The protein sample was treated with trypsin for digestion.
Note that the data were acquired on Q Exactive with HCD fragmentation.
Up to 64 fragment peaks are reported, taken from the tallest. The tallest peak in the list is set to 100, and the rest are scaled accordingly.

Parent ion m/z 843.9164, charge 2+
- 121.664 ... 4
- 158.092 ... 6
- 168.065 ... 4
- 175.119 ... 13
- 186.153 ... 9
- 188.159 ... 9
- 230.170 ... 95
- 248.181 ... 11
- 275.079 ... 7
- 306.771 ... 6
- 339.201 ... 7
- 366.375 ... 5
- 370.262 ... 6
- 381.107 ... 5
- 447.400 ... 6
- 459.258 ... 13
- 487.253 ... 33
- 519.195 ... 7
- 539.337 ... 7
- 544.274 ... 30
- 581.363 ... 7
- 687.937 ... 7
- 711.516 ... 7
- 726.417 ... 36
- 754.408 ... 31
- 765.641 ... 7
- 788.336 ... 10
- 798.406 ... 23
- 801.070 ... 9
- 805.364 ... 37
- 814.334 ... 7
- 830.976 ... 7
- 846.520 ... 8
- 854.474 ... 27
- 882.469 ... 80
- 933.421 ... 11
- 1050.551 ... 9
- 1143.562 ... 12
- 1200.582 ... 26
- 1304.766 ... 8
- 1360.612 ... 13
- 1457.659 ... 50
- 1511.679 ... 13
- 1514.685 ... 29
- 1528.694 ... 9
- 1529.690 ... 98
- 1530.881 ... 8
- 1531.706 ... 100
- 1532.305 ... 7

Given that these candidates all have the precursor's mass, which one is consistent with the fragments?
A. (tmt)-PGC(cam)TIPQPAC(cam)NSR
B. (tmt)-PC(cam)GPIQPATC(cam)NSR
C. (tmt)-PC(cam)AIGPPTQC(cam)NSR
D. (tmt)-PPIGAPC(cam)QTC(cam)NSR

Best fit: B
Matched b and y fragment ions: 4 for A, 11 for B, 4 for C and 3 for D.

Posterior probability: 0.99
Annotation:
158.09: y1-NH3
175.12: y1
230.17: cleaved tag
339.20: int PIQ
459.26: a2
487.25: b2
519.20: y4-NH3
544.27: b3
726.42: a5
754.41: b5
788.34: y7-NH3
805.36: y7
854.47: a6
882.47: b6
933.42: y8
1050.55: b8
1143.56: y10
1200.58: y11
1360.61: y12